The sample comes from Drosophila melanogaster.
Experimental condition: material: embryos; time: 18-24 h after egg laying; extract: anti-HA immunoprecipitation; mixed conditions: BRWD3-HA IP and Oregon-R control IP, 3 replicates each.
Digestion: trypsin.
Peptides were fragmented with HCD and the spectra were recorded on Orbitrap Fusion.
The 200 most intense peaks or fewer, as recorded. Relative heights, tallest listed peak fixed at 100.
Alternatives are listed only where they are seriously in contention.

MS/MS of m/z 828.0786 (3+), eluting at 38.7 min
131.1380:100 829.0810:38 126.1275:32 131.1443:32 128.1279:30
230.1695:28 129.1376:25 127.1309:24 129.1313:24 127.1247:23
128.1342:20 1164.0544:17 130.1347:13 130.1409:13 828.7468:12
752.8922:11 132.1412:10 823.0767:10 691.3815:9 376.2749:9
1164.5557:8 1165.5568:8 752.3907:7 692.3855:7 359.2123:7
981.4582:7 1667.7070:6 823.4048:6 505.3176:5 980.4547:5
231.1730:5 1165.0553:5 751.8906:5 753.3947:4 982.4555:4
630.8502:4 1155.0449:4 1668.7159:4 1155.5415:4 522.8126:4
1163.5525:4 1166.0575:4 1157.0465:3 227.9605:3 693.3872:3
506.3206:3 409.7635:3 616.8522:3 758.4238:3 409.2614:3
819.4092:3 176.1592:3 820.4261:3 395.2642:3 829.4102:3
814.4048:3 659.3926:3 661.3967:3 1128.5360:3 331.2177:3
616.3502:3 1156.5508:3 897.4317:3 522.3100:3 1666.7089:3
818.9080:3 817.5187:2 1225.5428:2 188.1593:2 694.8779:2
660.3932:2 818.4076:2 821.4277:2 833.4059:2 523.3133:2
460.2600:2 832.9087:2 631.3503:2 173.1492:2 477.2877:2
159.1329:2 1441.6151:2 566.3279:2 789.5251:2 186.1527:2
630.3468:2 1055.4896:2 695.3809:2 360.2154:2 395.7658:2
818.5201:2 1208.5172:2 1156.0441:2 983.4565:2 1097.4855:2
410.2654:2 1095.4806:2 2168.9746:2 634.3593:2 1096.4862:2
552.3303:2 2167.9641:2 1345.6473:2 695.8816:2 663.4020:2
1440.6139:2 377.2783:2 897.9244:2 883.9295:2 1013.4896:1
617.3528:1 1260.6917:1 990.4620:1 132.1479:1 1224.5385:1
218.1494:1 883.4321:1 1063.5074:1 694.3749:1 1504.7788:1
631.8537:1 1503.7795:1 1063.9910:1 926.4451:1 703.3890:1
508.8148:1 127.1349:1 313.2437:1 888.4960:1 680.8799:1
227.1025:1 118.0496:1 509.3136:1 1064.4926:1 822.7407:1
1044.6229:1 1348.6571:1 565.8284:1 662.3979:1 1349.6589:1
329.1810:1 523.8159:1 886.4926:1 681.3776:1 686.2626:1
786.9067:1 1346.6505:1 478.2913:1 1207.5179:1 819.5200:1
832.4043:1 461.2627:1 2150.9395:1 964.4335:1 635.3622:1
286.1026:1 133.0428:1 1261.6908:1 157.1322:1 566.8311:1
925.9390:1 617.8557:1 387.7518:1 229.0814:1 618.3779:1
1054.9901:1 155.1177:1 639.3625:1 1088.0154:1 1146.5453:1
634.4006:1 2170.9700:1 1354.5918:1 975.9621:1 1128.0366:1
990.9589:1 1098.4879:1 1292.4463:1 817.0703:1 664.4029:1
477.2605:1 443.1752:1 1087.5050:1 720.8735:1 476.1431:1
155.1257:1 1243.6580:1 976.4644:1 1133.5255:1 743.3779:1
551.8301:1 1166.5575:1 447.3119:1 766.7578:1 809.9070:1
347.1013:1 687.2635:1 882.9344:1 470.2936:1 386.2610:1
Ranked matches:
  (tmt)-ETK(tmt)PESEQDC(cam)EGEEK(tmt) (very high, 99%)
Mods: a TMT 6/10/11-plex tag on the N-terminus, a TMT 6/10/11-plex tag on K3, carbamidomethylation on C10 and a TMT 6/10/11-plex tag on K15
Error: -0.4 ppm
Share of listed intensity explained: 61%
Bond coverage: 13 of 14
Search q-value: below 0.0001
Residues the ladder does not order: P4-E5
Labelled peaks:
126.13: reporter
127.12: reporter
127.13: reporter
127.13: reporter
128.13: reporter
128.13: reporter
129.13: reporter
129.14: reporter
130.13: reporter
130.14: reporter
131.14: reporter
131.14: reporter
132.14: reporter iso1
132.15: reporter iso1
133.04: immonium C(cam)
230.17: cleaved tag
231.17: cleaved tag iso1
331.22: a1
347.10: internal-C(cam)EG
359.21: b1
360.22: b1 iso1
376.27: y1
377.28: y1 iso1
409.26: b3++
409.76: b3++ iso1
410.27: b3++ iso2
443.18: internal-PESE
460.26: b2
461.26: b2 iso1
476.14: internal-C(cam)EGE
505.32: y2
506.32: y2 iso1
522.31: b5++
565.83: b6++
616.35: y3-H2O
617.35: y3-H2O iso1
630.35: b7++
634.36: y3
635.36: y3 iso1
686.26: internal-PESEQD
687.26: internal-PESEQD iso1
691.38: y4
692.39: y4 iso1
693.39: y4 iso2
694.37: b8++
743.38: b9-NH3++
751.89: b9++
752.39: b9++ iso1
752.89: b9++ iso2
753.39: b9++ iso3
789.53: a3
817.52: b3
818.52: b3 iso1
819.52: b3 iso2
820.43: y5
821.43: y5 iso1
980.45: y6
1095.48: y7
1096.49: y7 iso1
1097.49: y7 iso2
1098.49: y7 iso3